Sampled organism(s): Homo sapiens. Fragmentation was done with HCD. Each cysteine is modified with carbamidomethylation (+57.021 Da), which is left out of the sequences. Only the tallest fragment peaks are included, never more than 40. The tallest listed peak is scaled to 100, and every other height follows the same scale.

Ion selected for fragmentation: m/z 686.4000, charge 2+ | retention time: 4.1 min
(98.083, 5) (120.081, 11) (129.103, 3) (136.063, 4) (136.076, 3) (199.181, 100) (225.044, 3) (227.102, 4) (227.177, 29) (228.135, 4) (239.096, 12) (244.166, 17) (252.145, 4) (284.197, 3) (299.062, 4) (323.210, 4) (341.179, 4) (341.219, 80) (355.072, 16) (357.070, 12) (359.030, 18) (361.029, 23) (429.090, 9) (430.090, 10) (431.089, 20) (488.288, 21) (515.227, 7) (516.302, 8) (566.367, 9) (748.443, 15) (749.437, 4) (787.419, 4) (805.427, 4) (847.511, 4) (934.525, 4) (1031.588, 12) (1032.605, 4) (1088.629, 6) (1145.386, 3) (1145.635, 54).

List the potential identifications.
LLGGPSVFLFPPK
Confidence: probable

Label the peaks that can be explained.
120.081,Imm-F
129.103,y1-H2O
199.181,a2
227.177,b2
228.135,internal LGG
244.166,y2
284.197,b3
323.210,b4-H2O
341.219,b4
488.288,y4
516.302,y9^2
748.443,y6
847.511,y7
1031.588,b10
1088.629,y10
1145.635,y11